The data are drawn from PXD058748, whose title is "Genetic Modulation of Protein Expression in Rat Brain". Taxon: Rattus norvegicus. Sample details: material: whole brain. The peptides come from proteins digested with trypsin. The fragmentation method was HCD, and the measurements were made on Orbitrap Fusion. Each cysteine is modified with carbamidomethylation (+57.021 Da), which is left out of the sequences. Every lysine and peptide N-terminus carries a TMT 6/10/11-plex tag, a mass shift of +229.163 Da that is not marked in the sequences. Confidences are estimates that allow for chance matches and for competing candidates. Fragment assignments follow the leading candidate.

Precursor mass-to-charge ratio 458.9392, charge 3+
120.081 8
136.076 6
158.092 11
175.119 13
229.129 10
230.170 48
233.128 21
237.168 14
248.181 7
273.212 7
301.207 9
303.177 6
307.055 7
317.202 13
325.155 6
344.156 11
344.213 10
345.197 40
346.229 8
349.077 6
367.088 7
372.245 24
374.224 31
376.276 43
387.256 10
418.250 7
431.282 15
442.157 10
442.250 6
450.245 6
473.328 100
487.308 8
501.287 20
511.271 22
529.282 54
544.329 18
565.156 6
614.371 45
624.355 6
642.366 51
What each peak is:
473.328  y2
529.282  b3
642.366  b4
230.170  tag ion
614.371  a4
376.276  y1
345.197  b1
511.271  b3-H2O
501.287  a3
237.168  y2^2
317.202  a1
442.250  b2
624.355  b4-H2O
136.076  imm(Y)
Suggested sequence: DPSLPYPK, probability 98%
Explained intensity: 63%
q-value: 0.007
Observed mass: 1373.796 Da
Order not shown by the fragments: P5-Y6